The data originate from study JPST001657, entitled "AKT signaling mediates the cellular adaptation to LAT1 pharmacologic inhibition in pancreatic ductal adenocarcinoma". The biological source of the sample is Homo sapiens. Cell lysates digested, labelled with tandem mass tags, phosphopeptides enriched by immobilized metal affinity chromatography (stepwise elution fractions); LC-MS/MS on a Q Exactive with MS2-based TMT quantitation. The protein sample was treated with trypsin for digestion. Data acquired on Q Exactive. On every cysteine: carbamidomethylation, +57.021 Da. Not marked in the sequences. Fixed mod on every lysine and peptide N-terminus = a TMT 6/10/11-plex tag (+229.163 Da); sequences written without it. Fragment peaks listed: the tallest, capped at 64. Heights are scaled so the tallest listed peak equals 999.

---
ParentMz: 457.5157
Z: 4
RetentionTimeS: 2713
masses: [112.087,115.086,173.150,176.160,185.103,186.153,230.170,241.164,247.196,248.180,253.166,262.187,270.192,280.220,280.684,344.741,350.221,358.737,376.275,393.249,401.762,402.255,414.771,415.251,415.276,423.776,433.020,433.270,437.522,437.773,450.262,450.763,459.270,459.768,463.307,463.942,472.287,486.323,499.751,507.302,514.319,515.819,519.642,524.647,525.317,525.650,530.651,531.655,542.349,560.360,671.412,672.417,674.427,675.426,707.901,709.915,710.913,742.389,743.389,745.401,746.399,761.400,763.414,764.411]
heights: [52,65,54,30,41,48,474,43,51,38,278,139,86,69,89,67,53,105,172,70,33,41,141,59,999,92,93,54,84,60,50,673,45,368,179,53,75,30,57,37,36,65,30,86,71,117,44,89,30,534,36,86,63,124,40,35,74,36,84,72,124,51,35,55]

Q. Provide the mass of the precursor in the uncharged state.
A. Subtract 1.00728 from the m/z and multiply the result by 4: 1826.034 Da.

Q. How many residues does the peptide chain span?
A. It contains 9 residues.

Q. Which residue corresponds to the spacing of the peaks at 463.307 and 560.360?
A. The separation is 97.053, consistent with proline (P) at residue mass 97.053.

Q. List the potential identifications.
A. {"KES(ph)DIRPSK": "99%"}

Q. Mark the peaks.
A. 415.276 -> y5++ | 450.763 -> b4-H3PO4++ | 560.360 -> y3 | 230.170 -> intact tag | 463.307 -> y2 | 376.275 -> y1 | 358.737 -> b2++ | 433.020 -> parent-H3PO4++++ | 280.684 -> y3++ | 270.192 -> internal-IR | 393.249 -> b3-H3PO4++ | 499.751 -> b4++ | 433.270 -> parent-H3PO4++++ iso1 | 350.221 -> b2-NH3++ | 112.087 -> immonium R-NH3 | 507.302 -> b5-H3PO4++ | 542.349 -> y3-H2O

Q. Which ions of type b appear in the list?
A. b2 and b4.

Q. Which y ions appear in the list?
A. y1, y2, y3 and y5.

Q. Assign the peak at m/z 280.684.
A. At m/z 280.684 the ion is y3++, which denotes the last 3 residues (PSK), charge 2+.

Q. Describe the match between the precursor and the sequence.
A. With a calculated m/z of 457.5141, the error comes to +3.6 ppm.